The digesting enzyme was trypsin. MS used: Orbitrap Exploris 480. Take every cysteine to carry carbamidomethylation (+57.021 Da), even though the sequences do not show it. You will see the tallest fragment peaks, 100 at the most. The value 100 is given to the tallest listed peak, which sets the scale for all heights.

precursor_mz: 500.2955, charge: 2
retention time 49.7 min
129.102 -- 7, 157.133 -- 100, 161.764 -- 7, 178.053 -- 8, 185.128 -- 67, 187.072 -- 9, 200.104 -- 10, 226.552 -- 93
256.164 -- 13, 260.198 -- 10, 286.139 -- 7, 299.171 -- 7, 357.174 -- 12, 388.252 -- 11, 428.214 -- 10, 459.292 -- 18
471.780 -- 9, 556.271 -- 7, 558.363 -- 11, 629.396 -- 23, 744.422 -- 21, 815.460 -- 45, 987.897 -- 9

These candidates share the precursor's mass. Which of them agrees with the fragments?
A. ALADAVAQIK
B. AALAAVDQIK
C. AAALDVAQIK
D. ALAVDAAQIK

ALADAVAQIK, option A. The b and y ions that match come to 9 for A, 4 for B, 4 for C and 7 for D.

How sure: secure
Assignments: 129.102 -> y1-H2O, 157.133 -> a2, 185.128 -> b2, 187.072 -> int. AD, 200.104 -> int. AQ, 256.164 -> b3, 260.198 -> y2, 286.139 -> int. DAV, 299.171 -> int. VAQ, 357.174 -> int. ADAV, 388.252 -> y3, 459.292 -> y4, 558.363 -> y5, 629.396 -> y6, 744.422 -> y7, 815.460 -> y8